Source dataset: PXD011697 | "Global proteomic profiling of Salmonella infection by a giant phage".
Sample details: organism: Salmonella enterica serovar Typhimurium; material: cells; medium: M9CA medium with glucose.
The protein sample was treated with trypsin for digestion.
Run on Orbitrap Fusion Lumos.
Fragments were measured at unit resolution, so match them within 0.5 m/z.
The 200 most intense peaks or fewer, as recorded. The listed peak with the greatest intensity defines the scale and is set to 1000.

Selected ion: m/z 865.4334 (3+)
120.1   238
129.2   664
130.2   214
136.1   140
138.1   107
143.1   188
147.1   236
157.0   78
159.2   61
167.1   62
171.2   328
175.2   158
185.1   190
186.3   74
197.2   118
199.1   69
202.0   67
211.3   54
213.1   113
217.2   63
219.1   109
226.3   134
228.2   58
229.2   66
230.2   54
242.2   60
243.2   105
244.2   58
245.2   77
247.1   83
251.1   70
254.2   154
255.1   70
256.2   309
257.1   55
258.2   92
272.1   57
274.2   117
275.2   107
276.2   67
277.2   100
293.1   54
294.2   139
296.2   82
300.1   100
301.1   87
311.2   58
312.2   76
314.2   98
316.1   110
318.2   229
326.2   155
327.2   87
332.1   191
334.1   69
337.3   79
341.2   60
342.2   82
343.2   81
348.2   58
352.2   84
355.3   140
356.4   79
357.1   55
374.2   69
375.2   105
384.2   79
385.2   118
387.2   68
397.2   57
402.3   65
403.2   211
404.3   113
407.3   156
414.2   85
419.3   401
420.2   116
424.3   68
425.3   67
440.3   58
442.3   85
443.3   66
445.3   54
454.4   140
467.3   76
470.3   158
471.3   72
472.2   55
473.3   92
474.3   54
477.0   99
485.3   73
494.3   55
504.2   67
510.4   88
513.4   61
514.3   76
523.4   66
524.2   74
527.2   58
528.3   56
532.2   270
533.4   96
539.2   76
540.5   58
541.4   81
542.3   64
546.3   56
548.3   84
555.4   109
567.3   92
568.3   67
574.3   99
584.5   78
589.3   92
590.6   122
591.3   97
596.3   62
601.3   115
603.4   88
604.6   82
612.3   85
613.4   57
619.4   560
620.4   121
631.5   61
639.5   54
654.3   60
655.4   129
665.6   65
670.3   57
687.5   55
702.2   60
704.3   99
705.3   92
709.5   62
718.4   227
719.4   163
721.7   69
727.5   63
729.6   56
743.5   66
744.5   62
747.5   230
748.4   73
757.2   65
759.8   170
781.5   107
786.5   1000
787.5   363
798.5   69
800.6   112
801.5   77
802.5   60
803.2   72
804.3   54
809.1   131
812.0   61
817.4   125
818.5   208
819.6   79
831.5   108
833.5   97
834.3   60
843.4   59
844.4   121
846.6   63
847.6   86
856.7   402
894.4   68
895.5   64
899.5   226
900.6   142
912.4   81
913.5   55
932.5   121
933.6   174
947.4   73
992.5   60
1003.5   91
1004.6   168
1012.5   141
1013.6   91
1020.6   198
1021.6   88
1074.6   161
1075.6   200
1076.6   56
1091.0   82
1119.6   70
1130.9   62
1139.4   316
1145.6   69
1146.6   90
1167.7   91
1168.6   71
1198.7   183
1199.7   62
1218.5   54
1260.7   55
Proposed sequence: VAM(ox)PSEYNKVEYFSSVKPDLFK
Assignment confidence: 0.99
Modified residues: oxidation on M3
Formula: C120H180N26O36S
Calculated monoisotopic mass: 2593.2774 Da
Mass error: +0.4 ppm
Intensity explained: 21%
Measured neutral mass: 2593.278 Da
Explained peaks: y1 147.1 | y2 294.2 | y3 407.3 | y5 619.4 | y6 747.5 | y7 846.6 | y8 933.6 | y9 1020.6 | y10 1167.7 | y19++ 1139.4 | b2 171.2 | b3 318.2 | b14++ 831.5 | y1-H2O 129.2 | y2-NH3 277.2 | y9-NH3 1003.5 | b3-H2O 300.1 | a2 143.1 | immonium F 120.1 | immonium Y 136.1 | y5 M+1 620.4 | y6 M+1 748.4 | y9 M+1 1021.6 | y10 M+1 1168.6